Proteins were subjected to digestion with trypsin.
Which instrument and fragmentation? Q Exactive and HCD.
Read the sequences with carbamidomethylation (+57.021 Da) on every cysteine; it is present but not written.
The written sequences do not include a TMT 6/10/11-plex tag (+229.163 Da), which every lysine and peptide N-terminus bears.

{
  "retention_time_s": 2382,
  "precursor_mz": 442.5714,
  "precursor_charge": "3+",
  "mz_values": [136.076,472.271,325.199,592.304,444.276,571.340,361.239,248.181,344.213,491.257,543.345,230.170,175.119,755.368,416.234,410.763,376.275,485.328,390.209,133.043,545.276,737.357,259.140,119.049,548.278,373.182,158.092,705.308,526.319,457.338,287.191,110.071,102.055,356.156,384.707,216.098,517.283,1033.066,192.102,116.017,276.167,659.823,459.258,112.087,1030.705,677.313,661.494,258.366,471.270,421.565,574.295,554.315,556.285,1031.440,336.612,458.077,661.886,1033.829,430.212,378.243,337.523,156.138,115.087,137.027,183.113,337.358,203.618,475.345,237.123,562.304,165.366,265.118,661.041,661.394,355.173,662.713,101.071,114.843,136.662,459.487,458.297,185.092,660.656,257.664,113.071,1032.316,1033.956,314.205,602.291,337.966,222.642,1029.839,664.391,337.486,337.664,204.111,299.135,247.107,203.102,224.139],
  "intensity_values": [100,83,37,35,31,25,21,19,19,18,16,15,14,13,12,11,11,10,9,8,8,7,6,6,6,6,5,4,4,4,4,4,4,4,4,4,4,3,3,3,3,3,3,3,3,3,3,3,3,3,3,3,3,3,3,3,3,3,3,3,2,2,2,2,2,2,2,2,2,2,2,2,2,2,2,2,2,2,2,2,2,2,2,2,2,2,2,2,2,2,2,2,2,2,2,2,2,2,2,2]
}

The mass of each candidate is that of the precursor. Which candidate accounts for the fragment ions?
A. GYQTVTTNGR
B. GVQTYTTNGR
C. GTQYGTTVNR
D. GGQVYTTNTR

D, i.e. GGQVYTTNTR. A count of matched b and y ions gives 3 for A, 3 for B, 2 for C and 10 for D.

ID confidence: 99%
Fragment ions:
imm. Q 101.07
imm. R-NH3 112.09
imm. Y 136.08
y1-NH3+ 158.09
y1+ 175.12
internal TT-H2O 185.09
internal TT 203.10
internal TN 216.10
intact tag 230.17
y4-H2O++ 237.12
internal YT-H2O 247.11
y2-NH3+ 259.14
internal YT 265.12
y2+ 276.17
b1+ 287.19
b2+ 344.21
y3-NH3+ 373.18
y3+ 390.21
a3+ 444.28
b3+ 472.27
y4+ 491.26
a4+ 543.35
b4-NH3+ 554.32
b4+ 571.34
y5-H2O+ 574.30
y5+ 592.30
y6-H2O+ 737.36
y6+ 755.37